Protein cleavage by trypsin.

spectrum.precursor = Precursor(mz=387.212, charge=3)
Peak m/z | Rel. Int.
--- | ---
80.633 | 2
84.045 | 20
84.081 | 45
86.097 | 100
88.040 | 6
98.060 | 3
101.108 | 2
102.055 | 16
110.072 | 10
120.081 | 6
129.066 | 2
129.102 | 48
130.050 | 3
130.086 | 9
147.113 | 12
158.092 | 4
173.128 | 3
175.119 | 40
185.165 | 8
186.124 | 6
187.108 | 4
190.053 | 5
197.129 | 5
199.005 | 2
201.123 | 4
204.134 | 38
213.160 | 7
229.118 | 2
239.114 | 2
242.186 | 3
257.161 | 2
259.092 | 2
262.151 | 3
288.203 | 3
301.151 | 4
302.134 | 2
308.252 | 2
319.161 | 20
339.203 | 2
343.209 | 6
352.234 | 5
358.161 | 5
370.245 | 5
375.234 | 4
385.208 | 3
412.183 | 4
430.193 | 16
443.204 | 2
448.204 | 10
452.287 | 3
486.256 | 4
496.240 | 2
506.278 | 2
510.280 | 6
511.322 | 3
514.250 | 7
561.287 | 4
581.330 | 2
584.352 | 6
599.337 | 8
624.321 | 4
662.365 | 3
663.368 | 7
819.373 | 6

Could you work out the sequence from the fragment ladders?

At charge 3+, a precursor m/z of 387.212 gives a neutral mass of 1158.614 Da.

y ladder, read from the C-terminal end, beginning with water plus a proton (19.018):
y1 147.113: +128.095 = K
y2 204.134: +57.021 = G
y3 319.161: +115.027 = perhaps D
y4 448.204: +129.043 = E
y5 561.287: +113.083 = L/I
y7 819.373: +258.086 = perhaps E + E
Step from the last y ion to MH+: 340.25 = an unresolved gap

Reading from the N-terminal end, the b series starts at a proton (1.007):
b2 242.186: +241.179 = tentatively K + L/I, order unknown
b(n) 599.337: +357.151 = an unresolved gap

Between the cleavages of b 242.186 and y 819.373, by the precursor mass: 99.07 = V

Partial sequence: [241.179]V[258.086]LE[115.027]GK. Mass does not tell L from I, so L stands for either.

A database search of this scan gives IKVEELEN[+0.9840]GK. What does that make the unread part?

The gap of 241.179 is IK, calculated 241.179.
The gap of 258.086 is EE, calculated 258.085.
The gap of 115.027 is N[+0.9840], calculated 115.027.
Peptide mass: 1158.613 Da (calculated).

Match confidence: 99%
Peak labels:
84.045 Imm-E-18
84.081 Imm-K-17
86.097 Imm-L/I
101.108 Imm-K
102.055 Imm-E
129.102 y1-18
130.086 y1-17
147.113 y1
186.124 y2-18
187.108 y2-17
201.123 internal VE-28
204.134 y2
229.118 internal VE
242.186 b2
259.092 internal EE
301.151 y3-18
302.134 y3-17
319.161 y3
358.161 internal VEE
430.193 y4-18
448.204 y4
452.287 b4-18
486.256 internal KVEE
561.287 y5
581.330 b5-18
599.337 b5
819.373 y7